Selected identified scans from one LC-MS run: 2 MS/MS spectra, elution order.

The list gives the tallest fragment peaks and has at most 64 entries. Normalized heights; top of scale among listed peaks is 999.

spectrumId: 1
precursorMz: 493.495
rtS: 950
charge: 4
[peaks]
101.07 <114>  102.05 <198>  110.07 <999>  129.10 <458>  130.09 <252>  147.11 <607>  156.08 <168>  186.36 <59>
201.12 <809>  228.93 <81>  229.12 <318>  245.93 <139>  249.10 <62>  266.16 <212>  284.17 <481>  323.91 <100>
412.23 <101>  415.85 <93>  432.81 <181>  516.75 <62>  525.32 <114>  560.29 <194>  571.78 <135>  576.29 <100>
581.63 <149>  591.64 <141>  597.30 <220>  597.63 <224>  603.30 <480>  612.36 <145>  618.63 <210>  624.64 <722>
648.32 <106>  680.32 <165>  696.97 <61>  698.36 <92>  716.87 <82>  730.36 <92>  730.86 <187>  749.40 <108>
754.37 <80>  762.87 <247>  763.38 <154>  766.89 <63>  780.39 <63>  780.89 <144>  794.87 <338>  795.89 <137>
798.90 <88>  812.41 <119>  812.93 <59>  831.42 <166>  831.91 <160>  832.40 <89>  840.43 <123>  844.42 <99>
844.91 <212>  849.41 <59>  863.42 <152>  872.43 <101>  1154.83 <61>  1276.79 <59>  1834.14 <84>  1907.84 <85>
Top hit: VEENRQYRM[+15.9949]HSLQHK, 0.99
Molecular formula: C82H131N29O26S
Matched intensity: 51%
Bonds covered: 8 of 14
Residues whose order the peaks leave open: E3-M9
Ions assigned: imm(Q) at 101.07; imm(E) at 102.05; imm(H) at 110.07; y1-H2O at 129.10; y1-NH3 at 130.09; y1 at 147.11; a2 at 201.12; b2 at 229.12; y2-H2O at 266.16; y2 at 284.17; y3 at 412.23; y4 at 525.32; y13³⁺ at 581.63; y5 at 612.36; y14³⁺ at 624.64; b10²⁺ at 680.32; y6 at 749.40; b12²⁺ at 780.39; y12-NH3²⁺ at 798.90; y13-NH3²⁺ at 863.42

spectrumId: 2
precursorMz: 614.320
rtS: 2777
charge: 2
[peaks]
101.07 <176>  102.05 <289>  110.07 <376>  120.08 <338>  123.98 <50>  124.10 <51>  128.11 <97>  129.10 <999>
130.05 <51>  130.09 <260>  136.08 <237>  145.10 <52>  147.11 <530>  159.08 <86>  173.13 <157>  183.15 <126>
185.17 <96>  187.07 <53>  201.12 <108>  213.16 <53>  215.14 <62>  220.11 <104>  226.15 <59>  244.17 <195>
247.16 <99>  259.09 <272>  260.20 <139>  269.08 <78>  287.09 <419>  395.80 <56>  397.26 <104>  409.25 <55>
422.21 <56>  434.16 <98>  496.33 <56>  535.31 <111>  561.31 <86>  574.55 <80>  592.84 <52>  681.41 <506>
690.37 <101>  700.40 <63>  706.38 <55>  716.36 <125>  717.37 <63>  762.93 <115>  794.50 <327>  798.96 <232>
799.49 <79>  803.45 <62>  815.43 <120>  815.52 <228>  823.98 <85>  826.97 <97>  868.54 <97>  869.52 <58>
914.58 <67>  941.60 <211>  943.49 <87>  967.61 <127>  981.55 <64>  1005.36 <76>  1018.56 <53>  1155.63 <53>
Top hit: [+42.0106]-DEFLGQVHLK, 0.99
Molecular formula: C56H86N14O17
Matched intensity: 53%
Bonds covered: 7 of 9
Residues whose order the peaks leave open: D1-E2, G5-Q6
Ions assigned: imm(Q) at 101.07; imm(E) at 102.05; imm(H) at 110.07; imm(F) at 120.08; y1-H2O at 129.10; a1 at 130.05; y1-NH3 at 130.09; y1 at 147.11; a2 at 259.09; y2 at 260.20; b2-H2O at 269.08; b2 at 287.09; y3 at 397.26; GQVH internal at 422.21; b3 at 434.16; y4 at 496.33; y6 at 681.41; y7 at 794.50

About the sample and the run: The biological source of the sample is Homo sapiens. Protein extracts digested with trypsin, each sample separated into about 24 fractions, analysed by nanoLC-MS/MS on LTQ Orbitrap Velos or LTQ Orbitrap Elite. The peptides come from proteins digested with trypsin. Precursor fragmentation: HCD.